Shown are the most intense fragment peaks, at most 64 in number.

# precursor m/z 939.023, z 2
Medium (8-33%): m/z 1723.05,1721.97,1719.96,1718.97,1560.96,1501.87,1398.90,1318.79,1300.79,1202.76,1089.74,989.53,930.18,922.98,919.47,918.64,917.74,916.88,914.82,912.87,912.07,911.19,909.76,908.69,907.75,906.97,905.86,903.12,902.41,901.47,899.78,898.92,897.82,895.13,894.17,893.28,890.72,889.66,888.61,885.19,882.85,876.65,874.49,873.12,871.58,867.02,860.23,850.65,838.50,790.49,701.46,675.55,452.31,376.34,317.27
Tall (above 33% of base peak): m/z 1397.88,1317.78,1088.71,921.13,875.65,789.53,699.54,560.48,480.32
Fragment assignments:
  317.27 b1
  376.34 y1
  452.31 a2
  480.32 b2
  560.48 y3
  675.55 y4
  699.54 y11^2+
  789.53 b5
  790.49 b5 M+1
  871.58 y6-NH3
  888.61 y6
  889.66 y6 M+1
  930.18 parent-H2O^2+
  989.53 b7
  1088.71 y8
  1089.74 y8 M+1
  1202.76 b9
  1300.79 y10
  1317.78 b10
  1318.79 b10 M+1
  1397.88 y11
  1398.90 y11 M+1
  1501.87 b12
  1560.96 y12
Proposed peptide: (+229.16)-SYPPDSINVDLAK(+229.16)
Match confidence: near certain
Alternative assignments: none close
Modified residues: a TMT 6/10/11-plex tag on the N-terminus and a TMT 6/10/11-plex tag on K13
Elemental formula: C79[13C]8H139N17[15N]2O26
Intensity explained: 48%
Bonds covered: 8 of 12
Cleavage: one end was not made by the enzyme

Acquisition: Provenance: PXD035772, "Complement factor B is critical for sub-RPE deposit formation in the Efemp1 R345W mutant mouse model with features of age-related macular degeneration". The analysed material came from Mus musculus. Enzyme used for proteolysis: trypsin. Instrument used: Orbitrap Fusion Lumos. Fragmentation used: CID. Fragment m/z values are accurate only to about 0.5.